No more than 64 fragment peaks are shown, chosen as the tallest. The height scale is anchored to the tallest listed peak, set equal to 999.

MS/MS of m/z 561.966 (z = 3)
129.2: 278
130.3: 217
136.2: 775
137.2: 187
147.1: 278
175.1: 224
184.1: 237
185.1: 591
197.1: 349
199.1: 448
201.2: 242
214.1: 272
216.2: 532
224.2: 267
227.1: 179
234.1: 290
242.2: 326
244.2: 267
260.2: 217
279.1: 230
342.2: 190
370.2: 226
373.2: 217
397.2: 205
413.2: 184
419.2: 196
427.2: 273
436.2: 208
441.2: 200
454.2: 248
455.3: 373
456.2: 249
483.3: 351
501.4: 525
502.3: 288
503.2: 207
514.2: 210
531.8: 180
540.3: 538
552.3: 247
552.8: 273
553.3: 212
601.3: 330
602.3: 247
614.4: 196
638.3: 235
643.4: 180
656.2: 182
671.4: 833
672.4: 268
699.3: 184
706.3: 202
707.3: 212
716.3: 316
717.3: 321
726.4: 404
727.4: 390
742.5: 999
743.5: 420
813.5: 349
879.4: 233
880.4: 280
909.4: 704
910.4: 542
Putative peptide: TNVGHM[Oxidation]NTAAGIGALIK
ID confidence: 0.99
Also possible: none
Modifications: oxidation on M6
Theoretical neutral mass: 1682.8774 Da
Intensity explained: 32%
Bond coverage: 10 of 16
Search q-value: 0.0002
Source protein: Beta-ketoacyl synthase (Tery_3821, Q10Y09)
Protein positions: 357-373
Species: Trichodesmium erythraeum
Observed mass: 1682.876 Da
Annotated peaks: 147.1 y1, 216.2 b2, 242.2 y2-H2O, 260.2 y2, 373.2 y3, 427.2 b8-H2O²⁺ or y4-NH3, 436.2 b8²⁺, 483.3 y5-H2O, 501.4 y5, 614.4 y6, 638.3 b6-H2O, 656.2 b6, 671.4 y7, 672.4 y7 13C, 742.5 y8, 743.5 y8 13C, 813.5 y9

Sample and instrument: Sample organism: Trichodesmium erythraeum IMS101. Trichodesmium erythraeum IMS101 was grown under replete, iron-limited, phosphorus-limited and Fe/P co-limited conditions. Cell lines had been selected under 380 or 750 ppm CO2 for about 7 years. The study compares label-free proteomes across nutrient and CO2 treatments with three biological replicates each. Recorded for this sample: strain: IMS101. The proteins had been digested by trypsin. The mass spectrometer was Orbitrap Fusion. Fragments were measured at unit resolution, so match them within 0.5 m/z.